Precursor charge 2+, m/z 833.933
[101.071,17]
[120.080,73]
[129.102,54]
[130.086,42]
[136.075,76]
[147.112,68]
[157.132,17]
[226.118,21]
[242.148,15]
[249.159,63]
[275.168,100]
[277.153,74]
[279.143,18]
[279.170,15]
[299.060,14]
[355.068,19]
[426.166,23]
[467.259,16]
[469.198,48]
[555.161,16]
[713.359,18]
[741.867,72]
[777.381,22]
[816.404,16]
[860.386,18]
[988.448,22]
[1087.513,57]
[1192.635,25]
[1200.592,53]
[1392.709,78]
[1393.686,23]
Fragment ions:
y1 +K: 147.112
y3 +GA: 275.168
y5 +GD[Cation:Na]: 469.198
y8 +MFI: 860.386
y9 +Q: 988.448
y10 +V: 1087.513
y11 +L: 1200.592
y13^2+ +PQ: 713.359
y14^2+ +G: 741.867
y15^2+ +A: 777.381
b3 +LAG: 242.148
b5 +PQ: 467.259
y1-H2O: 129.102
y1-NH3: 130.086
a2: 157.132
internal PQ: 226.118
imm(Q): 101.071
imm(F): 120.080
First choice: LAGPQLVQMFIGDGAK plus a sodium ion in place of a proton (+21.982 Da), site not determined [strong]
Protein: 26S proteasome regulatory subunit 6A (PSMC3, P17980)
Protein positions: 251-266
Neutral mass: 1665.851 Da

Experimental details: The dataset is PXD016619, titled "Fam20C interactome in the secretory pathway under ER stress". Organism(s): Homo sapiens. Conditions of this sample: strain: HepG2; material: cells; genotype: FLAG-tagged Fam20C overexpression; extract: anti-FLAG immunoprecipitation, in-gel digest. Peptides were generated by digestion with trypsin. Mass spectrometer Q Exactive, fragmentation HCD.